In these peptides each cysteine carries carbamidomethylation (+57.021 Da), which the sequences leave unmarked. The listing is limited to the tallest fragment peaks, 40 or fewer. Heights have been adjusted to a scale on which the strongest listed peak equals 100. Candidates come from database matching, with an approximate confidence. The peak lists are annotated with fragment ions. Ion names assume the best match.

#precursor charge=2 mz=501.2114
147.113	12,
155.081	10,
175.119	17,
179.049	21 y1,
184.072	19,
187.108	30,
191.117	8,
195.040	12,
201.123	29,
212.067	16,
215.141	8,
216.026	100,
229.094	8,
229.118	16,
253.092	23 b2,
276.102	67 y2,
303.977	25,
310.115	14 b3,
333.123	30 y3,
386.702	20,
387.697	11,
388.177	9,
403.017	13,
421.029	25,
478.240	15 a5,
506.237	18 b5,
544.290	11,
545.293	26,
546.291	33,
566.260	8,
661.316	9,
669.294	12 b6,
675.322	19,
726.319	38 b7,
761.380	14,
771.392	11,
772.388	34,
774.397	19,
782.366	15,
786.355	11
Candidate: DHGPVYGPC
ID confidence: 0.99
Next best: none found
PTMs: only the fixed ones; Calculated mass: 1000.4073 Da; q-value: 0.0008; Protein: Cellular retinaldehyde-binding protein a (rlbp1a, Q6PC74); Organism: Danio rerio; Neutral mass: 1000.408 Da; Termini: one end was not made by the enzyme; Stretches of unproven order: D1-H2, P4-V5

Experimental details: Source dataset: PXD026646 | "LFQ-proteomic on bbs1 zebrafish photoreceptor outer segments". The sample material stems from Danio rerio. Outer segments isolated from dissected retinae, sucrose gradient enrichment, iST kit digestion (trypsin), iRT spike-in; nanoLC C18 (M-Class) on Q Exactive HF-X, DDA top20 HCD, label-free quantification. Experimental condition: material: photoreceptor outer segments (retina); genotype: bbs1 knockout; time: adult, 5 months; extract: sucrose gradient enriched outer segments. Proteins were proteolysed with trypsin. Precursors were fragmented using HCD.